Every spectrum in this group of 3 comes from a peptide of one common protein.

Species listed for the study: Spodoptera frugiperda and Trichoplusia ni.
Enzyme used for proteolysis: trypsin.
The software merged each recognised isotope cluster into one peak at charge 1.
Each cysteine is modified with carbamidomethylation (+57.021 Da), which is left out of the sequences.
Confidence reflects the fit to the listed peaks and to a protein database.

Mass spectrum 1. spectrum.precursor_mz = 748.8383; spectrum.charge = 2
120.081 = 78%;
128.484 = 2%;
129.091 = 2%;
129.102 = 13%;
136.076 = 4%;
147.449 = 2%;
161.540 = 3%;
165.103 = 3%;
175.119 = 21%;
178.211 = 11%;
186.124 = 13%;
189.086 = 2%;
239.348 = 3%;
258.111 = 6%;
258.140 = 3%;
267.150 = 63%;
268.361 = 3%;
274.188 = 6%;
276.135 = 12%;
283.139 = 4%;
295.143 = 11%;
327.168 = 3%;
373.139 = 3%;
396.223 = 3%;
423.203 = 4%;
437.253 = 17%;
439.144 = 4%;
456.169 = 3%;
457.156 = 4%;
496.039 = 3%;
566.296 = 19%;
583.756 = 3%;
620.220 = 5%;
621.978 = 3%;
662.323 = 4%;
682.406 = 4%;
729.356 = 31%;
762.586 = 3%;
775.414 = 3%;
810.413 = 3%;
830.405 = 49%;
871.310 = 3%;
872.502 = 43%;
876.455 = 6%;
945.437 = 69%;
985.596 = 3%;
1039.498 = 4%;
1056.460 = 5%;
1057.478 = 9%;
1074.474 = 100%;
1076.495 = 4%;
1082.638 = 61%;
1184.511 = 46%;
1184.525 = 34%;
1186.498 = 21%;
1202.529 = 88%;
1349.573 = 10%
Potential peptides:
1) FFQEDTYEYVR (99%)
Fragment annotation:
120.081 = 78% immonium F;
128.484 = 2% unassigned;
129.091 = 2% unassigned;
129.102 = 13% unassigned;
136.076 = 4% immonium Y;
147.449 = 2% unassigned;
161.540 = 3% unassigned;
165.103 = 3% unassigned;
175.119 = 21% y1;
178.211 = 11% unassigned;
186.124 = 13% unassigned;
189.086 = 2% unassigned;
239.348 = 3% unassigned;
258.111 = 6% int. QE;
258.140 = 3% unassigned;
267.150 = 63% a2;
268.361 = 3% unassigned;
274.188 = 6% y2;
276.135 = 12% int. FQ;
283.139 = 4% unassigned;
295.143 = 11% b2;
327.168 = 3% unassigned;
373.139 = 3% int. QED;
396.223 = 3% unassigned;
423.203 = 4% b3;
437.253 = 17% y3;
439.144 = 4% unassigned;
456.169 = 3% unassigned;
457.156 = 4% unassigned;
496.039 = 3% unassigned;
566.296 = 19% y4;
583.756 = 3% unassigned;
620.220 = 5% unassigned;
621.978 = 3% unassigned;
662.323 = 4% unassigned;
682.406 = 4% unassigned;
729.356 = 31% y5;
762.586 = 3% unassigned;
775.414 = 3% unassigned;
810.413 = 3% unassigned;
830.405 = 49% y6;
871.310 = 3% unassigned;
872.502 = 43% unassigned;
876.455 = 6% unassigned;
945.437 = 69% y7;
985.596 = 3% unassigned;
1039.498 = 4% unassigned;
1056.460 = 5% y8-H2O;
1057.478 = 9% unassigned;
1074.474 = 100% y8;
1076.495 = 4% unassigned;
1082.638 = 61% unassigned;
1184.511 = 46% unassigned;
1184.525 = 34% y9-H2O;
1186.498 = 21% unassigned;
1202.529 = 88% y9;
1349.573 = 10% unassigned

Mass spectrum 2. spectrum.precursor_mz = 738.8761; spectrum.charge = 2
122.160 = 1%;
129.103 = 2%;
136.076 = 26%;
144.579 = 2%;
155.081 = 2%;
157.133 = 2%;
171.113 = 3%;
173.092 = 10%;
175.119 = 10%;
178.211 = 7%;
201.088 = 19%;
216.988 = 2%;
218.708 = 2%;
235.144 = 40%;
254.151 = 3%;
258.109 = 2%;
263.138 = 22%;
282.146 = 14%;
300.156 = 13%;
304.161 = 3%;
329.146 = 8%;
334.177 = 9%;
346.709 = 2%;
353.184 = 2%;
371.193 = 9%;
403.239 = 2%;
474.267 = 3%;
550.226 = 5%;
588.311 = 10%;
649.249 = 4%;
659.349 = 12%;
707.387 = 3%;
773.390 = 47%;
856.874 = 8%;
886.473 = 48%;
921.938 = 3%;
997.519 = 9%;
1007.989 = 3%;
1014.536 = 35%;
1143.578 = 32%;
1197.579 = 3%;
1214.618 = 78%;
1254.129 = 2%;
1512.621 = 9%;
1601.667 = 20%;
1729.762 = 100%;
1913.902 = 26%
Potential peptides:
1) YVAEQLNANAVER (99%)
Fragment annotation:
122.160 = 1% unassigned;
129.103 = 2% unassigned;
136.076 = 26% immonium Y;
144.579 = 2% unassigned;
155.081 = 2% unassigned;
157.133 = 2% unassigned;
171.113 = 3% int. VA;
173.092 = 10% int. AE-CO;
175.119 = 10% y1;
178.211 = 7% unassigned;
201.088 = 19% int. AE;
216.988 = 2% unassigned;
218.708 = 2% unassigned;
235.144 = 40% a2;
254.151 = 3% unassigned;
258.109 = 2% int. EQ;
263.138 = 22% b2;
282.146 = 14% int. VAE-H2O;
300.156 = 13% int. VAE;
304.161 = 3% y2;
329.146 = 8% int. AEQ;
334.177 = 9% b3;
346.709 = 2% unassigned;
353.184 = 2% int. EQL-H2O;
371.193 = 9% int. EQL;
403.239 = 2% unassigned;
474.267 = 3% y4;
550.226 = 5% unassigned;
588.311 = 10% y5;
649.249 = 4% unassigned;
659.349 = 12% y6;
707.387 = 3% unassigned;
773.390 = 47% y7;
856.874 = 8% unassigned;
886.473 = 48% y8;
921.938 = 3% unassigned;
997.519 = 9% unassigned;
1007.989 = 3% unassigned;
1014.536 = 35% y9;
1143.578 = 32% y10;
1197.579 = 3% y11-NH3;
1214.618 = 78% y11;
1254.129 = 2% unassigned;
1512.621 = 9% unassigned;
1601.667 = 20% unassigned;
1729.762 = 100% unassigned;
1913.902 = 26% unassigned

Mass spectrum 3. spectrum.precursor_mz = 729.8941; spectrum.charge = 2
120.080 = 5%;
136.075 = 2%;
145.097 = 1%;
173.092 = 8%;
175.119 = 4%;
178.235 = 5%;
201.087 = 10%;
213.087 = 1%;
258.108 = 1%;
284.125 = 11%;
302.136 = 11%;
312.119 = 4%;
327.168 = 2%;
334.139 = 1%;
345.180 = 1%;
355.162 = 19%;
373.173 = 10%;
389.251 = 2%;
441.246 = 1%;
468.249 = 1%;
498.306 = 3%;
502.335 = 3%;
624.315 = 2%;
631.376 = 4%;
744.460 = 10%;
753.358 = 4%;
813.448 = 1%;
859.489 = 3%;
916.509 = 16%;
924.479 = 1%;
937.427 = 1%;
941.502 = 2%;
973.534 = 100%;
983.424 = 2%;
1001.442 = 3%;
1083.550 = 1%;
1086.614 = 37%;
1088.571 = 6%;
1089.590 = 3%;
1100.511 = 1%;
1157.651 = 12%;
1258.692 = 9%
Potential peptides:
1) AETAIGGDIEILTR (99%)
Fragment annotation:
120.080 = 5% unassigned;
136.075 = 2% unassigned;
145.097 = 1% unassigned;
173.092 = 8% a2;
175.119 = 4% y1;
178.235 = 5% unassigned;
201.087 = 10% b2;
213.087 = 1% unassigned;
258.108 = 1% unassigned;
284.125 = 11% b3-H2O;
302.136 = 11% b3;
312.119 = 4% unassigned;
327.168 = 2% unassigned;
334.139 = 1% unassigned;
345.180 = 1% a4;
355.162 = 19% b4-H2O;
373.173 = 10% b4;
389.251 = 2% y3;
441.246 = 1% unassigned;
468.249 = 1% b5-H2O;
498.306 = 3% unassigned;
502.335 = 3% y4;
624.315 = 2% unassigned;
631.376 = 4% y5;
744.460 = 10% y6;
753.358 = 4% unassigned;
813.448 = 1% unassigned;
859.489 = 3% y7;
916.509 = 16% y8;
924.479 = 1% unassigned;
937.427 = 1% unassigned;
941.502 = 2% unassigned;
973.534 = 100% y9;
983.424 = 2% unassigned;
1001.442 = 3% unassigned;
1083.550 = 1% unassigned;
1086.614 = 37% y10;
1088.571 = 6% unassigned;
1089.590 = 3% unassigned;
1100.511 = 1% unassigned;
1157.651 = 12% y11;
1258.692 = 9% y12

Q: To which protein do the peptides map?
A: Uncharacterized protein LOC113503390 (LOC113503390, A0A7E5WL96, Trichoplusia ni).